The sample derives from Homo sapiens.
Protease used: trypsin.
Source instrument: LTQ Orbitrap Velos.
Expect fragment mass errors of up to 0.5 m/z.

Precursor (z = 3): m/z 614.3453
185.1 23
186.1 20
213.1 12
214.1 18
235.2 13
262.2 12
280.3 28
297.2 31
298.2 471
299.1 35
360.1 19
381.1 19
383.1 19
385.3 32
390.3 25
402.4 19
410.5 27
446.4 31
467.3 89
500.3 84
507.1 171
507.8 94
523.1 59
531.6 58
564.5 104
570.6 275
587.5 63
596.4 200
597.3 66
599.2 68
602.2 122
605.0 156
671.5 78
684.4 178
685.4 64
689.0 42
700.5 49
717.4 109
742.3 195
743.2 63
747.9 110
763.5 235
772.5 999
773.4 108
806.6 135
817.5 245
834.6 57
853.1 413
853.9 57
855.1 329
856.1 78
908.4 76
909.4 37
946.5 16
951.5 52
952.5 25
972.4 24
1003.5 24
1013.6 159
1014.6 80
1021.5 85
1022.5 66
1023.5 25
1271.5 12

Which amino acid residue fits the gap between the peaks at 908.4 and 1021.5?
Observed 113.1, residue mass 113.1, matched to leucine or isoleucine (L/I).

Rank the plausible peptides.
K[Label:13C(6)15N(2)]AAELEEELK[Label:13C(6)15N(2)]ALSDLR[Label:13C(6)15N(4)]
Estimated confidence: 0.99

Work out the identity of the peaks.
772.5 b14++ | 298.2 y2+ | 853.1 y15++ | 570.6 b10-H2O++ or b10-NH3++ | 817.5 y14++ | 763.5 b14-H2O++ | 596.4 y10++ or y5-NH3+ | 684.4 y6+ | 717.4 y12++ | 467.3 y8++ | 1021.5 b9+ | 500.3 y4+ | 671.5 b12++ | 908.4 b8+ | 1022.5 b9+ isotope | 685.4 y6+ isotope | 587.5 y10-H2O++ | 909.4 b8+ isotope | 280.3 y2-H2O+ | 1003.5 b9-H2O+ | 185.1 y1+

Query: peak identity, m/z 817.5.
The ion observed at m/z 817.5 is y14++. It represents the last 14 residues (AELEEELKALSDLR), charge 2+.

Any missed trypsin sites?
Count: 0.